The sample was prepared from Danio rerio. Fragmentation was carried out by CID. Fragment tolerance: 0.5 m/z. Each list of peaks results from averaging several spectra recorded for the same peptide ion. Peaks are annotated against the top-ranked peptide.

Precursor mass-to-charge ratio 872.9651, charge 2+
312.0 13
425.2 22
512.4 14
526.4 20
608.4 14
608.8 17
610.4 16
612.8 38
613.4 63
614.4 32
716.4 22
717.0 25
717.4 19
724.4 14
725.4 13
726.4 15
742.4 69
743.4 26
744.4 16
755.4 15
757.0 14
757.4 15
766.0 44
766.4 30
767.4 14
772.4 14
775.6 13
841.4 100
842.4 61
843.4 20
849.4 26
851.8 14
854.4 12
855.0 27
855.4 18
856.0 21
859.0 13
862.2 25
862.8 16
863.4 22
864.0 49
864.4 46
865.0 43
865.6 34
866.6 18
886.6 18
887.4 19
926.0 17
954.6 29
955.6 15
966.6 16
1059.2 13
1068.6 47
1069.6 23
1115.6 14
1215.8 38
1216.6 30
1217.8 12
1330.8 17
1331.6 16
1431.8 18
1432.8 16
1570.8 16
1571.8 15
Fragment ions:
mz,ion
841.4,y7
742.4,y6
613.4,y5
842.4,y7 isotope
864.0,parent-H2O++
1068.6,y9
766.0,y13++
1215.8,y10
614.4,y5 isotope
954.6,y8
743.4,y6 isotope
1069.6,y9 isotope
425.2,y3
716.4,y12++
526.4,y4
887.4,b8-NH3
1431.8,y12
1330.8,y11
1570.8,b14
1432.8,y12 isotope
955.6,y8 isotope
1571.8,b14 isotope
608.4,y10++
724.4,y6-H2O
1115.6,b10-NH3
First choice: TIVTDFNIVESTLHR, probability 99%
Modified residues: none
Calculated monoisotopic mass: 1743.9155 Da